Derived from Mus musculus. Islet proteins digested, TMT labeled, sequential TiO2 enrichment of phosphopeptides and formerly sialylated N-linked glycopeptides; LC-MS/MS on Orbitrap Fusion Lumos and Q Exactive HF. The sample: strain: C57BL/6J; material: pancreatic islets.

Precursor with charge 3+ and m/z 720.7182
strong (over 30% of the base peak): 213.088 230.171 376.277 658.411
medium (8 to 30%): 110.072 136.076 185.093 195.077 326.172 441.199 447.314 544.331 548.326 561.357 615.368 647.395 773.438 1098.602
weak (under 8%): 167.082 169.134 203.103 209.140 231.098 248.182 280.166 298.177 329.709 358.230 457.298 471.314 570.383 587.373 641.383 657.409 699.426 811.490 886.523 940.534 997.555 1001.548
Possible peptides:
#1 [+229.1629]-LNSAPVEGYSEHVGN[+0.9840]K[+229.1629] 99%
Mods: a TMT 6/10/11-plex tag on the N-terminus, deamidation on N15 and a TMT 6/10/11-plex tag on K16
Elemental formula: C89[13C]8H152N22[15N]2O31
Error: +2.9 ppm
Backbone bonds with an ion: 9 of 15
From protein: Lactosylceramide alpha-2,3-sialyltransferase (St3gal5, O88829)
Organism: Mus musculus
Measured neutral mass: 2159.133 Da
Peak identities: whole tag = 230.171; y(1) = 376.277; imm(H) = 110.072; b(4) = 615.368; y(3) = 548.326; PVE internal = 326.172; y(4) = 647.395; imm(Y) = 136.076; b(3) = 544.331; b(8) = 997.555; b(6) = 811.490; a(4) = 587.373; b(7) = 940.534; b(2) = 457.298